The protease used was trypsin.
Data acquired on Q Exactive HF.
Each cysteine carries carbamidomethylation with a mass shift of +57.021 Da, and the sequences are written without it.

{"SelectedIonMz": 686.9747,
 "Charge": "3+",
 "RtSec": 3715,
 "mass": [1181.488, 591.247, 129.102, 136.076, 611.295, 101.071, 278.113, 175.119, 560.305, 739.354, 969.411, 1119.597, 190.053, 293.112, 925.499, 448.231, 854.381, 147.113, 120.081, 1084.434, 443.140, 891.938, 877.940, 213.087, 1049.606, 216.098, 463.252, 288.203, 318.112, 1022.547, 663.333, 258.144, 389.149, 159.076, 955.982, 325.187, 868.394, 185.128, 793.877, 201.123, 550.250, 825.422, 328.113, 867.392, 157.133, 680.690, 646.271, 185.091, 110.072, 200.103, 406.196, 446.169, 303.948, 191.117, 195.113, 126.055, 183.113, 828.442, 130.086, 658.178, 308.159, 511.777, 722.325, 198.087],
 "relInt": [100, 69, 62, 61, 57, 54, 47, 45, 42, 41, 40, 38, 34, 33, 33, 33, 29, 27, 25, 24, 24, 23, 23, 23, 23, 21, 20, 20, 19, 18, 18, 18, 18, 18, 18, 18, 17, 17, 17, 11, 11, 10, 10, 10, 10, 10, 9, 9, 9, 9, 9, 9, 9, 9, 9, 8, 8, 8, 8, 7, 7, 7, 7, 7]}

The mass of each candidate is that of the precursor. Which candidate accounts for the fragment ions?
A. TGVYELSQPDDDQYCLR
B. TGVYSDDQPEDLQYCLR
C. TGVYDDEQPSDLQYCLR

Option A, TGVYELSQPDDDQYCLR.

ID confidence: secure
Fragment annotation: y_1 = 175.119, y_2 = 288.203, y_3 = 448.231, y_4 = 611.295, y_5 = 739.354, y_6 = 854.381, y_7 = 969.411, y_8 = 1084.434, y_9 = 1181.488, y_9²⁺ = 591.247, b_2 = 159.076, b_3 = 258.144, b_5 = 550.250, b_6 = 663.333, y_5-NH3 = 722.325, y_10-H2O²⁺ = 646.271, internal LS-H2O = 183.113, internal PD-CO = 185.091, internal SQ-H2O = 198.087, internal LS = 201.123, internal PD = 213.087, internal SQ = 216.098, internal YE = 293.112, internal PDD = 328.113, internal YEL = 406.196, internal PDDD = 443.140, imm Q = 101.071, imm Y = 136.076